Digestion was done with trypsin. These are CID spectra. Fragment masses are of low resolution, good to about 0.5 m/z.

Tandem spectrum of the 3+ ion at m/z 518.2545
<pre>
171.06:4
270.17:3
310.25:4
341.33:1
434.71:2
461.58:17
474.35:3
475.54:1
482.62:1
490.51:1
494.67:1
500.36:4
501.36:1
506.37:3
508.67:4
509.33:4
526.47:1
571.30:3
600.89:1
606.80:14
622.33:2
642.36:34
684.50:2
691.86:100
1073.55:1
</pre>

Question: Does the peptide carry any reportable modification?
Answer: Nope.

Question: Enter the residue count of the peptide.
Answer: 15 residues long.

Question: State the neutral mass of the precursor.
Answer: 1551.742 Da; that is (m/z − 1.00728) times 3.

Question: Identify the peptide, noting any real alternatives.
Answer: AVVAAEDSGKAEDYK
Chance of being right: 99%

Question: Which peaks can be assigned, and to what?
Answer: b2 (171.06); b3 (270.17); y2 (310.25); b4 (341.33); y13(3+) (461.58); b11(2+) (500.36); y10(2+) (571.30); y11(2+) (606.80); b13(2+) (622.33); y12(2+) (642.36); y13(2+) (691.86)

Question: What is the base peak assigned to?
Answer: Ion y13(2+) is the peak at m/z 691.86: the last 13 residues (VAAEDSGKAEDYK), charge 2+.

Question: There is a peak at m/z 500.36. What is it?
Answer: The m/z 500.36 peak is b11(2+), meaning the first 11 residues (AVVAAEDSGKA), charge 2+.

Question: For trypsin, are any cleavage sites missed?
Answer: Missed cleavages: 1; C-terminal to K10.